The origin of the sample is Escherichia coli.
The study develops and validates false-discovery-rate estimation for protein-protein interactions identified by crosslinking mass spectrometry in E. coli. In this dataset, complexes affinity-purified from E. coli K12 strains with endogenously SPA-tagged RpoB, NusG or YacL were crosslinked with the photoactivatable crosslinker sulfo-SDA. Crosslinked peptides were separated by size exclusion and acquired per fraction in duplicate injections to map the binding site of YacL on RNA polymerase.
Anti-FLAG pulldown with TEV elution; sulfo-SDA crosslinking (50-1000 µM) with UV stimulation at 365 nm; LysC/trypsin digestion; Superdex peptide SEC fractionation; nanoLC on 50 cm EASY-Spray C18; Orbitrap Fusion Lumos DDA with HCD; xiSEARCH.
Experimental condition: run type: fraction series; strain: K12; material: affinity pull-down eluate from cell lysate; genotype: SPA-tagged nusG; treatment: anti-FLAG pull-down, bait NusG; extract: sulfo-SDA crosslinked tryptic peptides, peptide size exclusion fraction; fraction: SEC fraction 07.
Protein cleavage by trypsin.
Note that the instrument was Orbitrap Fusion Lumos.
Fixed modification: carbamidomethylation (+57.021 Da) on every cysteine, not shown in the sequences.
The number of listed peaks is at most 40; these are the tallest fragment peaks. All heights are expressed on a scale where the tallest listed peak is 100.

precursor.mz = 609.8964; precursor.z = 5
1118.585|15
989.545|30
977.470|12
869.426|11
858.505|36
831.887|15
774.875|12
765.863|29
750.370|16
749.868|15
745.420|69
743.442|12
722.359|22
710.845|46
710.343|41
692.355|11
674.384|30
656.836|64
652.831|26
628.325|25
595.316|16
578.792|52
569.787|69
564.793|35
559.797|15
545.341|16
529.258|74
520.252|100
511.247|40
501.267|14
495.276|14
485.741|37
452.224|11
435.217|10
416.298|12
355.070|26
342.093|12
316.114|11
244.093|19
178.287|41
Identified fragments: internal DQ at 244.093 | internal DAE at 316.114 | y3 at 416.298 | b7 2+ at 435.217 | b8 2+ at 485.741 | y8 2+ at 495.276 | b9-H2O 2+ at 520.252 | b9 2+ at 529.258 | y4 at 545.341 | y9 2+ at 559.797 | b10-H2O 2+ at 569.787 | b10 2+ at 578.792 | y10 2+ at 595.316 | b11 2+ at 628.325 | y11 2+ at 652.831 | b12 2+ at 656.836 | y5 at 674.384 | b13 2+ at 692.355 | y12 2+ at 710.343 | y12 2+ isotope at 710.845 | b6 at 722.359 | y6 at 745.420 | b14 2+ at 749.868 | b14 2+ isotope at 750.370 | y13-NH3 2+ at 765.863 | y14 2+ at 831.887 | y7 at 858.505 | b7 at 869.426 | y8 at 989.545 | y9 at 1118.585
Top candidate: ALDREHFTSVVGADQDDAEMLAEELRK
Certainty: very high
Monoisotopic mass: 3044.4509 Da
Mass error: -1.7 ppm
Explained intensity: 82%
Bonds covered: 19 of 26
Residues the ladder does not order: A1-H6, L25-K27